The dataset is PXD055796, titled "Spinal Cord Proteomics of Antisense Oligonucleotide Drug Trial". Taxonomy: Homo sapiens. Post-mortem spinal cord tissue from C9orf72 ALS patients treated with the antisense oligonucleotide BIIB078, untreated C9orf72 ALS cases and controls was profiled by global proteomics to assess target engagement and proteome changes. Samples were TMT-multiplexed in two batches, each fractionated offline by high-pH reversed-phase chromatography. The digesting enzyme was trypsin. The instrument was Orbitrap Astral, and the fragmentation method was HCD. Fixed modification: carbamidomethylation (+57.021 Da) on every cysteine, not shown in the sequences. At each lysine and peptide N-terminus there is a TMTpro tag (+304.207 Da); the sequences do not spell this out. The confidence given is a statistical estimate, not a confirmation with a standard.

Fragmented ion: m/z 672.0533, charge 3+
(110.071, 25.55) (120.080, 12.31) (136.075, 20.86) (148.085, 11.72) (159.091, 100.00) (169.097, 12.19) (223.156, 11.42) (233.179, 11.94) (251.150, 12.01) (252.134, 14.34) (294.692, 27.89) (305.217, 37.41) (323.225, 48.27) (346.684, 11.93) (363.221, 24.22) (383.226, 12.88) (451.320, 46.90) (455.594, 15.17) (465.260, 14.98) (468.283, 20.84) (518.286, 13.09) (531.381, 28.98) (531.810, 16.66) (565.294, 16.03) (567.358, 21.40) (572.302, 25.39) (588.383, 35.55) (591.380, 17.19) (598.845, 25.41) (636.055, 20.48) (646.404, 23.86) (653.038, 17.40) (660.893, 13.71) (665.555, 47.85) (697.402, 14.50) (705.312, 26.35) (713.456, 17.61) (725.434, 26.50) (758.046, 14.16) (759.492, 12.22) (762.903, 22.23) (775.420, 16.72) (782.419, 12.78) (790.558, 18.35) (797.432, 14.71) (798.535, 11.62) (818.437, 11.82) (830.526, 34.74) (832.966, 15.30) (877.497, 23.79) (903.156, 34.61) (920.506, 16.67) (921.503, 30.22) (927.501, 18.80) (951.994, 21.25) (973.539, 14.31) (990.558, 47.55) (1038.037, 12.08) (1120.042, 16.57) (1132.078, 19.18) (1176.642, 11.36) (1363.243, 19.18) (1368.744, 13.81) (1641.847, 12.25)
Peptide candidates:
  LLDIACWIHHK, probability 99%
Modified residues: only the fixed ones
Elemental formula: C81[13C]14H150N20[15N]4O21S
Theoretical neutral mass: 2013.1479 Da
Precursor mass error: -4.9 ppm
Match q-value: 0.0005
Organism: Homo sapiens
Measured neutral mass: 2013.138 Da
Ions assigned: {"451.320": "y1", "588.383": "y2", "294.692": "y2²⁺", "725.434": "y3", "363.221": "y3²⁺", "1368.744": "y8", "531.381": "b2", "646.404": "b3", "759.492": "b4", "830.526": "b5", "990.558": "b6", "1176.642": "b7", "782.419": "b10²⁺", "110.071": "immonium H", "159.091": "immonium W"}